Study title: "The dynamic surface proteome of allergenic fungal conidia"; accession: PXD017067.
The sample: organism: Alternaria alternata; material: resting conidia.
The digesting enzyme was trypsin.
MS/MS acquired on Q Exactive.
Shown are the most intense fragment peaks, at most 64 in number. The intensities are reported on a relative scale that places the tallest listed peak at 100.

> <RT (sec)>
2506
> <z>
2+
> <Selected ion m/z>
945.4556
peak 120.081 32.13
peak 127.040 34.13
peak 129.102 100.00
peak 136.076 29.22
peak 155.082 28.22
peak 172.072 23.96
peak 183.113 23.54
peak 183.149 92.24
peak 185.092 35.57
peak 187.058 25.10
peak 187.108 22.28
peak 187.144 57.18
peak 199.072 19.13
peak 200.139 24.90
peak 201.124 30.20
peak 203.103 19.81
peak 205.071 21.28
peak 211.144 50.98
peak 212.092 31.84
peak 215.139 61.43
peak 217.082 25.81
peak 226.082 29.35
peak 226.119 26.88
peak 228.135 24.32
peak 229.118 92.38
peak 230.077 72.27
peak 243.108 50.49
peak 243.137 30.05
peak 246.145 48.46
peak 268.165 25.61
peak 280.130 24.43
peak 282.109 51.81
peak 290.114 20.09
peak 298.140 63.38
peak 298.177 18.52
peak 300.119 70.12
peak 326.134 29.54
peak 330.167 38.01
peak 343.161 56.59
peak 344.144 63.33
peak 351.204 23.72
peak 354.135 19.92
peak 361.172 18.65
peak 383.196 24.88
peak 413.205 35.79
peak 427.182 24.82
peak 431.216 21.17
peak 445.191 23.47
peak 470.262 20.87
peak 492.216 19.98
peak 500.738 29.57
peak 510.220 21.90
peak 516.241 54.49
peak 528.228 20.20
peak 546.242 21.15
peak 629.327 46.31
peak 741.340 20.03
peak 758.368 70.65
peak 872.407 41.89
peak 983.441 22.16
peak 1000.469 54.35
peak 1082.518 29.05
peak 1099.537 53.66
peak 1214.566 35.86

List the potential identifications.
KNGTDLENQVDTTLDNL (prob. 99%)

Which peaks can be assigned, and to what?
{"y2-NH3+": 229.118, "b7+": 758.368, "y3-NH3+": 344.144, "y3-H2O+": 343.161, "b5+": 516.241, "b9+": 1000.469, "b10+": 1099.537, "y2+": 246.145, "b6+": 629.327, "b8+": 872.407, "internal-TDL": 330.167, "b11+": 1214.566, "b9++": 500.738, "b10-NH3+": 1082.518, "b2-NH3+": 226.119, "y2-H2O+": 228.135, "b9-NH3+": 983.441, "internal-DTTL": 431.216, "b7-NH3+": 741.340, "y3+": 361.172}

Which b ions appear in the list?
b5, b6, b7, b8, b9, b10 and b11.

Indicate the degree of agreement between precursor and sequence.
The calculated m/z equals 945.4580; accordingly, the error equals -2.5 ppm.

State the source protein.
Transaldolase (AA0117_g5183, A0A177DIQ1, Alternaria alternata), residues 62 to 78.

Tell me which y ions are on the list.
y2 and y3.